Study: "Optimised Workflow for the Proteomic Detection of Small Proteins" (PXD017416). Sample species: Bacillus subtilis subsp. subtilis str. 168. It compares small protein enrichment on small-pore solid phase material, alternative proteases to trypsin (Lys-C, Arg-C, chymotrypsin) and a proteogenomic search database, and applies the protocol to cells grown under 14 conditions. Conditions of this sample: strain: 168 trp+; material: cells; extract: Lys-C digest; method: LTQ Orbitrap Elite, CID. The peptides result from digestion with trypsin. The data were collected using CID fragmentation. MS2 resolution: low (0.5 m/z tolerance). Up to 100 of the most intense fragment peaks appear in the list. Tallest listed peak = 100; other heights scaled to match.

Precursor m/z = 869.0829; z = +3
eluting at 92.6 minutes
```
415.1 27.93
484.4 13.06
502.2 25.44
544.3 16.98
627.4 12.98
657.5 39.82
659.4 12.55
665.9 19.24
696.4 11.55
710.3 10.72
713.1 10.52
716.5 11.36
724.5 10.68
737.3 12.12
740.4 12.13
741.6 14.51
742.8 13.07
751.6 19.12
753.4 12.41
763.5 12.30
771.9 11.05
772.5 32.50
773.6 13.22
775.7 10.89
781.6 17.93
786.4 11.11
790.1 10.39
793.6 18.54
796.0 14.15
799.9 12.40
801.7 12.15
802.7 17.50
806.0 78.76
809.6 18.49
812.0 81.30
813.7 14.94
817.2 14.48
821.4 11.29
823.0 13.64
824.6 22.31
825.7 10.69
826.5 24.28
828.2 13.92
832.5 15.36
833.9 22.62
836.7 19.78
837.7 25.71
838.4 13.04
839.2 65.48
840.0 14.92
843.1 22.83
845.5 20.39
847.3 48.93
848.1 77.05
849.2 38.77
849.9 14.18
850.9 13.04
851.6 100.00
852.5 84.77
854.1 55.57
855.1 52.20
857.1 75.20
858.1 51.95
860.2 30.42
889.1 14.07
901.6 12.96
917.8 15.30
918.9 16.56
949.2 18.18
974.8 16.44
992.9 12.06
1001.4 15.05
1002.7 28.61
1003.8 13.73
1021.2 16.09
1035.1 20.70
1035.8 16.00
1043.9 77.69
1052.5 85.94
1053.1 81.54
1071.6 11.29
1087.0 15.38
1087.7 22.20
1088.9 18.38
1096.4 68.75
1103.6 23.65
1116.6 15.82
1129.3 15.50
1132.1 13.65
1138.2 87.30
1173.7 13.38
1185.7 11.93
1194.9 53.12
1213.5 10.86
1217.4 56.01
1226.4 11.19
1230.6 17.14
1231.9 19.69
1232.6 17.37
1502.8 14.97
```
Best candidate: [Carbamyl]-EGNASPFQNKQEETETDLNVLAK
Probability correct: 75%
Matched peaks: {"b4": 415.1, "b5": 502.2, "y5": 544.3, "y6": 657.5, "y7": 772.5, "y7 iso1": 773.6, "b14(2+)": 802.7, "y14(2+)": 809.6, "y22(3+)": 812.0, "b16(2+)": 917.8, "y9": 1002.7, "y9 iso1": 1003.8, "y18(2+)": 1052.5, "y19(2+)": 1096.4, "y10": 1103.6, "b10": 1116.6, "b20(2+)": 1138.2, "b21(2+)": 1194.9, "y22(2+)": 1217.4, "b13": 1502.8}